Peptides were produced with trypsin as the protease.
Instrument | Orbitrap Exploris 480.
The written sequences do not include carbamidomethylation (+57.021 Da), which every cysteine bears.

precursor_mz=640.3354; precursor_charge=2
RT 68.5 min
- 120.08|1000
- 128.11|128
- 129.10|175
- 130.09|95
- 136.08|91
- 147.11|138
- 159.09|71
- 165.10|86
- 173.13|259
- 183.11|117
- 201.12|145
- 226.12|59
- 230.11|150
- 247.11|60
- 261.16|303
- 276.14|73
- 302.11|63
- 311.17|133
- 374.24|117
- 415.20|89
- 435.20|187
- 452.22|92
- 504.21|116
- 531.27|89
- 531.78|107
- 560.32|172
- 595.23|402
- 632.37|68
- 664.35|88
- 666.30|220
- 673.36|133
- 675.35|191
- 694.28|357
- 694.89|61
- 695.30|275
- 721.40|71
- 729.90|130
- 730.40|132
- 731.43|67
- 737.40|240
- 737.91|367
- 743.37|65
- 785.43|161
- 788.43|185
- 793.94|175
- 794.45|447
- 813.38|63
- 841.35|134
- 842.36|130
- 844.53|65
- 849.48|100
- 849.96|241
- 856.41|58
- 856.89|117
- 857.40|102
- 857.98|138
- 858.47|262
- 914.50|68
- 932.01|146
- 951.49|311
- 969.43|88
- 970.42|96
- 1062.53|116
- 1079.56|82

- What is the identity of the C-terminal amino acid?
  That is lysine (K).

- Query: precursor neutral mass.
  Neutral mass = 2 × (m/z − 1.00728) = 1278.656 Da.

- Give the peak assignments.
  147.11 is y1 +K, 261.16 is y2 +N, 374.24 is y3 +I, 560.32 is y4 +W, 675.35 is y5 +D, 788.43 is y6 +L, 951.49 is y7 +Y, 1079.56 is y8 +Q, 201.12 is b2 +VT, 129.10 is y1-H2O, 130.09 is y1-NH3, 1062.53 is y8-NH3, 531.27 is y8-H2O++, 183.11 is b2-H2O, 311.17 is b3-H2O, 173.13 is a2, 415.20 is internal-LDW, 136.08 is imm Y, 159.09 is imm W, 531.78 is y8-H2O++ isotope

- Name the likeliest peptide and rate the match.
  VTQYLDWINK [99%]